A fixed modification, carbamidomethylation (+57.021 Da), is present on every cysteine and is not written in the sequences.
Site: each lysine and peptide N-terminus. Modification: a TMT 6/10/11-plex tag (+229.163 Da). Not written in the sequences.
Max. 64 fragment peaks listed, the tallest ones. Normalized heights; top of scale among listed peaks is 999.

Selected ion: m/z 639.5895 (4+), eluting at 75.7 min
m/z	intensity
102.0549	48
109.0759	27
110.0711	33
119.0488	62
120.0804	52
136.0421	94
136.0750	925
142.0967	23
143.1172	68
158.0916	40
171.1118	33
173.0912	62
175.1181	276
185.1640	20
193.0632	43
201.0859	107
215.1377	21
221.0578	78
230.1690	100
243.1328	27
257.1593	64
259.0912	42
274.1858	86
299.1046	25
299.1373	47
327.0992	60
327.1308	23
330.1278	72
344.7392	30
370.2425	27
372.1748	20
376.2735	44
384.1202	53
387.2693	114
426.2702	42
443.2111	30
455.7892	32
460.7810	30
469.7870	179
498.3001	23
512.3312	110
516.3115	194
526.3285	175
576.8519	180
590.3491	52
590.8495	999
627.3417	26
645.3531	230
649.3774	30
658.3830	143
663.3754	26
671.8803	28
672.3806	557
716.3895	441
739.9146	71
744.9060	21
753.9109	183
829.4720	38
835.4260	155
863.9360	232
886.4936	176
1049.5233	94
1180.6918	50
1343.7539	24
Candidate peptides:
1) TKYSLEYYM[Dioxidation]GLAEELVR [90%]
Chemical formula: C110[13C]8H185N23[15N]2O35S | Calculated mass: 2554.3395 Da | Error: -4.1 ppm | Explained intensity: 87% | Backbone bonds with an ion: 15 of 16 | Measured neutral mass: 2554.329 Da
Fragment assignments: 175.1181 [y1], 274.1858 [y2], 387.2693 [y3], 516.3115 [y4], 645.3531 [y5], 716.3895 [y6], 829.4720 [y7], 886.4936 [y8], 1049.5233 [y9], 344.7392 [b2++], 426.2702 [b3++], 469.7870 [b4++], 526.3285 [b5++], 1180.6918 [b6], 590.8495 [b6++], 1343.7539 [b7], 672.3806 [b7++], 753.9109 [b8++], 835.4260 [b9++], 863.9360 [b10++], 158.0916 [y1-NH3], 257.1593 [y2-NH3], 370.2425 [y3-NH3], 498.3001 [y4-H2O], 627.3417 [y5-H2O], 460.7810 [b4-H2O++], 663.3754 [b7-H2O++], 744.9060 [b8-H2O++], 143.1172 [int. GL-CO], 171.1118 [int. GL], 173.0912 [int. AE-CO], 193.0632 [int. M[Dioxidation]G-CO], 201.0859 [int. AE], 215.1377 [int. LE-CO], 221.0578 [int. M[Dioxidation]G], 243.1328 [int. LE], 259.0912 [int. EE], 299.1046 [int. YM[Dioxidation]-CO], 299.1373 [int. YY-CO], 327.0992 [int. YM[Dioxidation]], 327.1308 [int. YY], 330.1278 [int. AEE], 372.1748 [int. EEL], 384.1202 [int. YM[Dioxidation]G], 443.2111 [int. LAEE], 102.0549 [immonium E], 136.0750 [immonium Y], 230.1690 [whole tag]

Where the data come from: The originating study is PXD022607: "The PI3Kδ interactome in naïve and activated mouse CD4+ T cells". This one is from Mus musculus. Conditions of this sample: material: CD4+ T cell blasts; extract: streptavidin affinity purification; mixed: p110δ-AviTag vs control pull-down, unstimulated vs TCR-stimulated. For digestion, trypsin was used. How were the spectra acquired? On Q Exactive Plus, using HCD.